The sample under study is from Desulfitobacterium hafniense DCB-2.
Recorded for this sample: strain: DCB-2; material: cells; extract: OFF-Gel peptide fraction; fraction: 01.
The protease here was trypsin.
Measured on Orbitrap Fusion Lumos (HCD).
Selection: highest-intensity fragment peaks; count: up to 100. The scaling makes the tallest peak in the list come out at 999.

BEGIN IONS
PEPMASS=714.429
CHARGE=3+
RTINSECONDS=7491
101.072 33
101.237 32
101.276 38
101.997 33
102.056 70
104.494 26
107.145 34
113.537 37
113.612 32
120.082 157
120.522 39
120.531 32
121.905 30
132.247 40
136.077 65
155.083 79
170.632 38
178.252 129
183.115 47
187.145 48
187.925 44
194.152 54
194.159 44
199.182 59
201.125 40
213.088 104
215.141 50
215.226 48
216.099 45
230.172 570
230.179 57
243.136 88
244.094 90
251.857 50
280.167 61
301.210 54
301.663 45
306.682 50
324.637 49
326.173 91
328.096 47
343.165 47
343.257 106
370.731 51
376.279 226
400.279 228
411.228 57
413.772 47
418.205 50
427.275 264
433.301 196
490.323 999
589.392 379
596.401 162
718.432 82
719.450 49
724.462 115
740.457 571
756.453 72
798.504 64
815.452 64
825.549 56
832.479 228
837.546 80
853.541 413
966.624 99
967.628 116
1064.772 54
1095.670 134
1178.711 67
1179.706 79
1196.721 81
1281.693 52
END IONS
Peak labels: no assignments
Peptide call: not identified
Measured neutral mass: 2140.265 Da